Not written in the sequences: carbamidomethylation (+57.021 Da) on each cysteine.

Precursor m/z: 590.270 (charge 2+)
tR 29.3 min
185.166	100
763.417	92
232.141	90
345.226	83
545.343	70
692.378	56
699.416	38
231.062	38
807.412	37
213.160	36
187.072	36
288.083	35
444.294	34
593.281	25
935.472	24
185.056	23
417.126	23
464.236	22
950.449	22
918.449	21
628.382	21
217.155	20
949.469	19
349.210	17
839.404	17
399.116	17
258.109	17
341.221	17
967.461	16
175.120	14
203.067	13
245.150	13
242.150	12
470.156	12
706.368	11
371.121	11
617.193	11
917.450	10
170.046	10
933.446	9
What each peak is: internal-VL-CO at 185.17, y7 at 763.42, y2 at 232.14, y3 at 345.23, y5 at 545.34, y6 at 692.38, y7-CH4SO at 699.42, b2 at 231.06, internal-VL at 213.16, internal-GE at 187.07, b3 at 288.08, y4 at 444.29, b4 at 417.13, y6-CH4SO at 628.38, b4-H2O at 399.12, internal-GEA at 258.11, y1 at 175.12, a2 at 203.07, b5-H2O at 470.16, b6-H2O at 617.19
Best match: DDGEAM(ox)TVLGR
P(correct): 0.99
Modifications: oxidation on M6 | Formula: C46H78N14O20S | Intensity explained: 70% | Bonds covered: 9 of 10 | Protein match: TBC1 domain family member 9 (TBC1D9, Q6ZT07) | Precursor neutral mass: 1178.525 Da

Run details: Biological source: Homo sapiens. The proteins were cleaved with trypsin. The spectra were recorded with HCD fragmentation.